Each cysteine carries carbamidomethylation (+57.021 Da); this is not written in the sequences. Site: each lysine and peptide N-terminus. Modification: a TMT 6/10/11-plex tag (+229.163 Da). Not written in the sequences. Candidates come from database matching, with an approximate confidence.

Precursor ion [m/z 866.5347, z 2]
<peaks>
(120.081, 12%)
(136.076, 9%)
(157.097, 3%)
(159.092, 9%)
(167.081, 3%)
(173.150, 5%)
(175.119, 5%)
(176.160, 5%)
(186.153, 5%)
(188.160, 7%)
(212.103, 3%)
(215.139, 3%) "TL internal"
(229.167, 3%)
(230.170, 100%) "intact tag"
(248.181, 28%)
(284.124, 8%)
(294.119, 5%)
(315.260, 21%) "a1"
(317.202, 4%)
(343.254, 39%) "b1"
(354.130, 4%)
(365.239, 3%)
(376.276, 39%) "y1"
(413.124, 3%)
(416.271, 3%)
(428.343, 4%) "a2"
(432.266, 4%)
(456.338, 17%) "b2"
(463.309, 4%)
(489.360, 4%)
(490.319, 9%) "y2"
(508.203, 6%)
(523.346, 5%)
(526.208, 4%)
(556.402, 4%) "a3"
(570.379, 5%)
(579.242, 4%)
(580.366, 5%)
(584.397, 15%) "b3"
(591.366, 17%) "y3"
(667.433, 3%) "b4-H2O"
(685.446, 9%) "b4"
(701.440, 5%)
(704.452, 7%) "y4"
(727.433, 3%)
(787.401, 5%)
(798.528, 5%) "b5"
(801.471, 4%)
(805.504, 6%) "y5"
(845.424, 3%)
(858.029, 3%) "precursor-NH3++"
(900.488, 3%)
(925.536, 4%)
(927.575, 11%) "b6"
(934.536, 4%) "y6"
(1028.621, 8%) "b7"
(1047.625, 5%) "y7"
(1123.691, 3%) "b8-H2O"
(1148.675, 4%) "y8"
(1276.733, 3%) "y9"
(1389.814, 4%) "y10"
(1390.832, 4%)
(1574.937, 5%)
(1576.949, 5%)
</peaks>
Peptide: LLQTLETITNK [high]
Mods: only the fixed ones
Matched intensity: 62%
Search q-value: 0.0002
Source protein: Sushi, von Willebrand factor type A, EGF and pentraxin domain-containing protein 1 (SVEP1, Q4LDE5)
Neutral mass: 1731.055 Da
Order not fixed by the main ion series: none

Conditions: Sampled organism(s): Homo sapiens. Conditions of this sample: material: lung tissue; clinical group: never-smoker lung adenocarcinoma without EGFR or ALK alteration; extract: tryptic peptides, high-pH reversed-phase fraction, global proteome; fraction: 1. Protease: trypsin. Instrument = Q Exactive; fragmentation = HCD.